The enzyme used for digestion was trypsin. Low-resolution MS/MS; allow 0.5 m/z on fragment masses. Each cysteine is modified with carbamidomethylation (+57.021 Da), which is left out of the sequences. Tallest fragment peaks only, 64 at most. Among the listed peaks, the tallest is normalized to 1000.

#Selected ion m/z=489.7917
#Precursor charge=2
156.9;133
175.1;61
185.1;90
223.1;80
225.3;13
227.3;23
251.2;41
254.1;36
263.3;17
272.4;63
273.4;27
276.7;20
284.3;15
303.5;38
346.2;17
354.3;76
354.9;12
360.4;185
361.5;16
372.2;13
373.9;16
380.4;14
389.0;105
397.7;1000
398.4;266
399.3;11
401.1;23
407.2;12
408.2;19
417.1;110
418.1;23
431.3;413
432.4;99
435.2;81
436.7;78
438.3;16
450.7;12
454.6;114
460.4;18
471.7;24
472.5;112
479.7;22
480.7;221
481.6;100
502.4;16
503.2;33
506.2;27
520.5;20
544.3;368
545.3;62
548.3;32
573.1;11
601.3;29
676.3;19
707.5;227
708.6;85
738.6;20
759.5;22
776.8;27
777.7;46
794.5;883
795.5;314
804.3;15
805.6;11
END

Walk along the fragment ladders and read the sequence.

Precursor at m/z 489.7917 and 2+, hence neutral mass 977.569 Da.

y ions, from the C-terminus, starting at water plus a proton (19.018):
y1 175.1: +156.1 = R
y2 303.5: +128.4 = K/Q
y3 360.4: +56.9 = G
y4 431.3: +70.9 = A
y5 544.3: +113.0 = L/I
y6 707.5: +163.2 = Y
y7 794.5: +87.0 = S
MH+ exceeds the last y ion by 184.1, corresponding to possibly A + L/I, or P + S (order not shown)

b series, read from the N-terminus, beginning at a proton (1.007):
b2 185.1: +184.1 = possibly A + L/I, or P + S (order not shown)
b4 435.2: +250.1 = possibly H + L/I, or S + Y (order not shown)
b5 548.3: +113.1 = L/I

The steps fix [184.1]SYLAG(K/Q)R, where a mass stands for residues that they leave open. Any L could be I.

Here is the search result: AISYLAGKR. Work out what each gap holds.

184.1 Da is AI, whose residues add up to 184.121.
Peptide mass: 977.566 Da (calculated).

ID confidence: 99%
Fragment ions: 175.1 -> y1 | 185.1 -> b2 | 254.1 -> b3-H2O | 303.5 -> y2 | 354.3 -> y6^2 | 360.4 -> y3 | 361.5 -> y3+i | 389.0 -> y7-H2O^2 | 397.7 -> y7^2 | 417.1 -> b4-H2O | 418.1 -> b4-H2O+i | 431.3 -> y4 | 432.4 -> y4+i | 435.2 -> b4 | 454.6 -> y8^2 | 480.7 -> p-H2O^2 | 544.3 -> y5 | 545.3 -> y5+i | 548.3 -> b5 | 601.3 -> b6-H2O | 707.5 -> y6 | 708.6 -> y6+i | 794.5 -> y7 | 795.5 -> y7+i